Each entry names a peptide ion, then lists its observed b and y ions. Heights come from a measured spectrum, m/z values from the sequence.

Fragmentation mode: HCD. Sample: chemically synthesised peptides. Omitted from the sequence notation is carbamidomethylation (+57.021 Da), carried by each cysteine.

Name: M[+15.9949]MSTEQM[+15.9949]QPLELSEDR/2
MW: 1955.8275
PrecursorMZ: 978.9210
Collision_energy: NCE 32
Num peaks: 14
175.119 225 y1
279.083 331 b2
290.146 133 y2
366.115 152 b3
419.188 38 y3
506.221 358 y4
619.305 352 y5
748.347 188 y6
958.484 999 y8
1086.543 209 y9
1233.578 132 y10
1361.637 46 y11
1591.727 35 y13
1678.759 47 y14

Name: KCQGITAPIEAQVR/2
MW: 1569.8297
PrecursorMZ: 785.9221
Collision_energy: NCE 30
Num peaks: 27
175.119 84 y1
274.187 31 y2
289.133 243 b2
402.246 32 y3
406.735 22 y7++
417.191 86 b3
473.283 162 y4
474.213 34 b4
585.303 9 b11++
587.297 250 b5
602.326 57 y5
688.345 85 b6
715.410 22 y6
721.875 118 y13++
759.382 225 b7
812.462 889 y7
856.435 10 b8
883.500 391 y8
969.519 25 b9
984.547 999 y9
1097.631 136 y10
1154.653 498 y11
1169.598 27 b11
1282.711 336 y12
1297.657 9 b12
1396.725 8 b13
1442.742 178 y13

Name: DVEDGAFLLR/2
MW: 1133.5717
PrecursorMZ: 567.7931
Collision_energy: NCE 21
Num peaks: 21
175.119 102 y1
215.103 873 b2
288.203 165 y2
310.200 2 y5++
338.711 5 y6++
344.145 232 b3
396.224 2 y7++
401.287 180 y3
459.172 120 b4
460.745 283 y8++
510.280 28 y9++
516.194 45 b5
548.355 333 y4
587.231 105 b6
619.393 93 y5
676.414 333 y6
734.299 44 b7
791.441 573 y7
847.383 39 b8
920.484 999 y8
960.467 25 b9

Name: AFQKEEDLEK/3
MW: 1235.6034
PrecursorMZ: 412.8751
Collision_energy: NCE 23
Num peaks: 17
147.113 87 y1
219.113 273 b2
276.155 17 y2
302.658 16 b5++
347.171 20 b3
367.179 16 b6++
389.239 77 y3
424.693 16 b7++
445.727 208 y7++
504.266 99 y4
509.756 947 y8++
583.290 999 y9++
604.309 12 b5
633.309 58 y5
762.352 108 y6
848.378 22 b7
890.447 73 y7